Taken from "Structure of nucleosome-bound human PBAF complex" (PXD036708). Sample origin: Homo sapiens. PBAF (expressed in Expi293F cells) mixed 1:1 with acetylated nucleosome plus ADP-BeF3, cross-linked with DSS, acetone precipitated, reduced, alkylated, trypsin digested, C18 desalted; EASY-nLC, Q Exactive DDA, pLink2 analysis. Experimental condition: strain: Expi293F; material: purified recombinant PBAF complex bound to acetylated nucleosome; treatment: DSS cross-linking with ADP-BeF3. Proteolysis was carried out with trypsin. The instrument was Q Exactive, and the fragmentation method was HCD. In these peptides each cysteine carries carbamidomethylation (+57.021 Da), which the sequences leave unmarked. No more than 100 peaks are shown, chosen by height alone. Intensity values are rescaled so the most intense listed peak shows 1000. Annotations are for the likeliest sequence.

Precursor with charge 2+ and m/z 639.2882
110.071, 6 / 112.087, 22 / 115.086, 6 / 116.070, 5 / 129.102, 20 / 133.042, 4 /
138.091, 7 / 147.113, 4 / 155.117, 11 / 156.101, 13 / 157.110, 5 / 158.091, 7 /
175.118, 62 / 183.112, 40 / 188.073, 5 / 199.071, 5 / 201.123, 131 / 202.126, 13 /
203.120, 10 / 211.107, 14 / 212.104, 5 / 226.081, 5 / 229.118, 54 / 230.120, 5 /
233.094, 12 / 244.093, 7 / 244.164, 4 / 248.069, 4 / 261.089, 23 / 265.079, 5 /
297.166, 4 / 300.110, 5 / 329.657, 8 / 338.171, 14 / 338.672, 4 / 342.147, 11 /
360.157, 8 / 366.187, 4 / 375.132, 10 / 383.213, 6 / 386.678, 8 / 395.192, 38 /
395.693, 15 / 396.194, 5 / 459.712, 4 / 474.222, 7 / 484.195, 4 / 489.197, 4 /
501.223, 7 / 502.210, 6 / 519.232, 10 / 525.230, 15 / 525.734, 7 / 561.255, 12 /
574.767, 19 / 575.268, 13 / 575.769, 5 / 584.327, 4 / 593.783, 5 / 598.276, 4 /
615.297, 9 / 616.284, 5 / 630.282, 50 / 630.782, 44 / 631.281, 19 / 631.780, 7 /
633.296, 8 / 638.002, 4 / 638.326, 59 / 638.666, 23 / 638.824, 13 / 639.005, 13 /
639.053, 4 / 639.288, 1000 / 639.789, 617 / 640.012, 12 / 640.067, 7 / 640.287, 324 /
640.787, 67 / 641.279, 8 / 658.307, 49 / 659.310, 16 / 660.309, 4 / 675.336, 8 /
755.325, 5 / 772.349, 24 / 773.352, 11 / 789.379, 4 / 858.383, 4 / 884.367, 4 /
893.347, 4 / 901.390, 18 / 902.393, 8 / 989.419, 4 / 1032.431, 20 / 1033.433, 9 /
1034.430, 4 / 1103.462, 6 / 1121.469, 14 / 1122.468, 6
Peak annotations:
| m/z | ion |
|---|---|
| 175.118 | y1 +R |
| 675.336 | y5 |
| 338.171 | y5^2 |
| 789.379 | y6 +N |
| 395.192 | y6^2 |
| 459.712 | y7^2 +E |
| 525.230 | y8^2 +M |
| 574.767 | y9^2 +V |
| 229.118 | b2 +EV |
| 360.157 | b3 +M |
| 489.197 | b4 +E |
| 1103.462 | b9 |
| 158.091 | y1-17 |
| 474.222 | y3-17 |
| 561.255 | y4-17 |
| 658.307 | y5-17 |
| 329.657 | y5-17^2 |
| 772.349 | y6-17 |
| 386.678 | y6-17^2 |
| 901.390 | y7-17 |
| 1032.431 | y8-17 |
| 211.107 | b2-18 |
| 342.147 | b3-18 |
| 201.123 | a2 |
| 630.282 | precursor-18^2 |
| 639.288 | precursor^2 |
| 212.104 | NP internal |
| 226.081 | EN-18 internal |
| 233.094 | ME-28 internal |
| 244.093 | EN internal |
| 248.069 | SC internal |
| 261.089 | ME internal |
| 375.132 | MEN internal |
| 501.223 | PSCR internal |
| 112.087 | imm(R-17) |
| 133.042 | imm(C(cam)) |
| 202.126 | a2 isotope |
| 230.120 | b2 isotope |
| 338.672 | y5^2 isotope |
| 395.693 | y6^2 isotope |
| 396.194 | y6^2 2nd isotope |
| 525.734 | y8^2 isotope |
| 575.268 | y9^2 isotope |
| 575.769 | y9^2 2nd isotope |
| 630.782 | precursor-18^2 isotope |
| 631.281 | precursor-18^2 2nd isotope |
| 631.780 | precursor-18^2 3rd isotope |
| 639.789 | precursor^2 isotope |
| 640.287 | precursor^2 2nd isotope |
| 640.787 | precursor^2 3rd isotope |
| 659.310 | y5-17 isotope |
| 660.309 | y5-17 2nd isotope |
| 773.352 | y6-17 isotope |
| 902.393 | y7-17 isotope |
| 1033.433 | y8-17 isotope |
| 1034.430 | y8-17 2nd isotope |
Candidate sequences: {"EVMENPSCRR": "secure, 99%"}
Modified residues: only the fixed ones; Chemical formula: C49H84N18O18S2; Calculated mass: 1276.5652 Da; Mass error: -2.7 ppm; Intensity explained: 88%; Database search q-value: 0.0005; Protein: AT-rich interactive domain-containing protein 2 (ARID2, Q68CP9); Residues: 1264-1273; Neutral mass: 1276.562 Da; Stretches of unproven order: P6-R9